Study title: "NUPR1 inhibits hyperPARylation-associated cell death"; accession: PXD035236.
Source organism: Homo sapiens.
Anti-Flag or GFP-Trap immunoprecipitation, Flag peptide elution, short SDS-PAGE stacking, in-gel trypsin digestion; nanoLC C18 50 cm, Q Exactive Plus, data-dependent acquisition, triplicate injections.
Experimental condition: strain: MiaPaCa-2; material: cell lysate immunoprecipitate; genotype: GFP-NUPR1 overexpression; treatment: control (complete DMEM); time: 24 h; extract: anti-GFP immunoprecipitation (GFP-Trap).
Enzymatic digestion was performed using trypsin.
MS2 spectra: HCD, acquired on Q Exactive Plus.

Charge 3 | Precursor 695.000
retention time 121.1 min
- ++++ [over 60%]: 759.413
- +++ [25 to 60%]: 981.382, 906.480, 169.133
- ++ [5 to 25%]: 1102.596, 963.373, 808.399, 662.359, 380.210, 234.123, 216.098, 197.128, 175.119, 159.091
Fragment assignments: 175.119 (y1), 662.359 (y5), 759.413 (y6), 380.210 (y6^2+), 906.480 (y7), 1102.596 (y9), 981.382 (b8), 963.373 (b8-H2O), 169.133 (internal-PV-CO), 197.128 (internal-PV), 216.098 (internal-SQ)
Proposed peptide: FSHC(cam)SFSQPVFPYLNPR, probability 90%
Modified residues: carbamidomethylation on C4
Formula: C97H135N25O25S
Backbone bonds with an ion: 5 of 16
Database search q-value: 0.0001
Protein: Tripartite motif-containing protein 5 (TRIM5, Q9C035)
Protein positions: 464-480
Residues the ladder does not order: F1-Q8, P9-V10, Y13-P16